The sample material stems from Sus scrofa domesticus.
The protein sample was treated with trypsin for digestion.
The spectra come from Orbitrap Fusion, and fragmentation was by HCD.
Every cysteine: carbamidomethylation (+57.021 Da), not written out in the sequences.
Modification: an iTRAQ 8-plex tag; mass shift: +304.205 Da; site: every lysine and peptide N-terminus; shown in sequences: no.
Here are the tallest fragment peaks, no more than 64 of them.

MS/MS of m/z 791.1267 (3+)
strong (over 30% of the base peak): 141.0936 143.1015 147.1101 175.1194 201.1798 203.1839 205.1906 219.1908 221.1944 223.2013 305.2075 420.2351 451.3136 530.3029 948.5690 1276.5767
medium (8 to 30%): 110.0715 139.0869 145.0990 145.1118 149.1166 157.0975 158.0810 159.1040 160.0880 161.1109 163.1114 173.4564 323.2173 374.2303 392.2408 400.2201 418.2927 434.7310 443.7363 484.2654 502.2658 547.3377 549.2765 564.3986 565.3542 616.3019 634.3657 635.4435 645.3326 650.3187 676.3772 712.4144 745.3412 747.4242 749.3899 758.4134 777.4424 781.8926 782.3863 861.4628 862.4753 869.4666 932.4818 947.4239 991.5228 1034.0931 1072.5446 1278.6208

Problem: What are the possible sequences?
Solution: N[Deamidated]ETVIEKPTDALK (very strong)

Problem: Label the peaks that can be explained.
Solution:
* 305.2075 = whole tag
* 392.2408 = a1
* 420.2351 = b1
* 451.3136 = y1
* 549.2765 = b2
* 564.3986 = y2
* 635.4435 = y3
* 650.3187 = b3
* 712.4144 = b7++
* 749.3899 = b4
* 862.4753 = b5
* 948.5690 = y6
* 991.5228 = b6

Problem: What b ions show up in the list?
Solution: b1, b2, b3, b4, b5, b6 and b7.

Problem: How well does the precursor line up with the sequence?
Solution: The m/z calculates to 791.1331, so the error is -8.1 ppm.

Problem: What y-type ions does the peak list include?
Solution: y1, y2, y3 and y6.

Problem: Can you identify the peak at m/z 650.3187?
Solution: That peak, m/z 650.3187, is b3: the first 3 residues (NET), charge 1+.